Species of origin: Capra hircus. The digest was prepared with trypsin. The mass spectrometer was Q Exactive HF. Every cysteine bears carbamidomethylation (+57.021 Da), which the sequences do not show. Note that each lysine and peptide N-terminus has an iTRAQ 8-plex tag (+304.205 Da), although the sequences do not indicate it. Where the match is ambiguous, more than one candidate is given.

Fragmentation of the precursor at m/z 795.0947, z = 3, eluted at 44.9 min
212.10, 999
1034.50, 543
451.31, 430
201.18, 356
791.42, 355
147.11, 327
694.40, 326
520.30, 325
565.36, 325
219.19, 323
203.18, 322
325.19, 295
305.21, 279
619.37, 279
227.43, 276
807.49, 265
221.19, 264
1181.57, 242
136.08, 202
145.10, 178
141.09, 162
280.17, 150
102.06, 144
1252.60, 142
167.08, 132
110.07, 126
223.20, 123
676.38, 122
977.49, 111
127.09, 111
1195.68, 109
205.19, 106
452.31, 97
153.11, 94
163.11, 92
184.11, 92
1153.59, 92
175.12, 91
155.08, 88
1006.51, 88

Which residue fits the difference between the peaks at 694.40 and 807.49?
That is a gap of 113.09, so it matches leucine or isoleucine (L/I) (residue mass 113.08).

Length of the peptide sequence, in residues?
Length: 17 residues.

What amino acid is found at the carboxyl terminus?
Lysine, K.

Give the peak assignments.
Imm-E (102.06), tag ion (305.21), y1 (451.31), b2 (520.30), y2 (565.36), b3 (619.37), b4 (676.38), y3 (694.40), b5 (791.42), y4 (807.49), b7 (977.49), a8 (1006.51), b8 (1034.50), b9 (1181.57), b10 (1252.60)

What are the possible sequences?
  TNVGDEGGFAPNILENK (0.99)

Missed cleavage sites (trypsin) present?
It has none.

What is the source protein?
phosphopyruvate hydratase (A0A8C2RIZ0), residues 271 to 287; number of other genes with the same peptide: 9.

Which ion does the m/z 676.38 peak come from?
The ion at m/z 676.38 is b4, corresponding to the first 4 residues (TNVG), charge 1+.